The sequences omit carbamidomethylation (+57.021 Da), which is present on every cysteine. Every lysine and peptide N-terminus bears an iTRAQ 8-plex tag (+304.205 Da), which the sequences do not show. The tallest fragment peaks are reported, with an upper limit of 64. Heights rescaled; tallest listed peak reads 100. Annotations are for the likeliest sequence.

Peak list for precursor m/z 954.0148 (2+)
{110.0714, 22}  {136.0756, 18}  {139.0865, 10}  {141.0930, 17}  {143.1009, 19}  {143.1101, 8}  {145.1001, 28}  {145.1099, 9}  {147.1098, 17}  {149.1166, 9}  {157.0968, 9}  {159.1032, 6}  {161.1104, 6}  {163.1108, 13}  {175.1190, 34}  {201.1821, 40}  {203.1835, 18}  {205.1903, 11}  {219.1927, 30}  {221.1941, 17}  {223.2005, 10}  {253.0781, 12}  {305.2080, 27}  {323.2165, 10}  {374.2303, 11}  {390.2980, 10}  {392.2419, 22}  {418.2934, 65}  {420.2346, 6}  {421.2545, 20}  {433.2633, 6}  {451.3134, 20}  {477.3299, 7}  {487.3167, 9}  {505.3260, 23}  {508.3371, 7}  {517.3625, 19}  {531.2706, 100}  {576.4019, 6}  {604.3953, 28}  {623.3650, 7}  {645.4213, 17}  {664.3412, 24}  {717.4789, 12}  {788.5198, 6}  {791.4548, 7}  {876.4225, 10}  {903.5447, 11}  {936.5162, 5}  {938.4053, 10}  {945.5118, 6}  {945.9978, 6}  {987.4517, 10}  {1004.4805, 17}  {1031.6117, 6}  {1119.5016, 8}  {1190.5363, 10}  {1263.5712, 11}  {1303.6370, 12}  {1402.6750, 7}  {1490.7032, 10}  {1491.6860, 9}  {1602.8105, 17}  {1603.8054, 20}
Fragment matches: y1 175.12, b1 392.24, y3 421.25, a2 477.33, b2-H2O 487.32, b2 505.33, a3 576.40, b3 604.40, y5 664.34, b4 717.48, b5 788.52, y7 876.42, b6 903.54, precursor-NH3²⁺ 945.51, y8-NH3 987.45, y8 1004.48, b7 1031.61, y9 1119.50, y10 1190.54, y11 1303.64, y12 1402.68
Sequence: SLVLADQPDQDVFR
Assignment confidence: 99%
Modifications: only the fixed ones; Mass error: +2.5 ppm; Matched intensity: 28%; Protein match: alpha-mannosidase (C7M84_024866, A0A423TZU7); Residues: 731-744; Protein's organism: Penaeus vannamei; Measured neutral mass: 1906.015 Da; Termini: one end was not made by the enzyme; Residues the ladder does not order: P8-D9, Q10-D11, V12-F13

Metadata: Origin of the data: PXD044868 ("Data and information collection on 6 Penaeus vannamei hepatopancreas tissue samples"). Sample organism: Penaeus vannamei. Experimental condition: material: hepatopancreas; treatment: white spot syndrome virus infection; time: 12 h post infection. Enzyme: trypsin. The mass spectrometer was Q Exactive HF.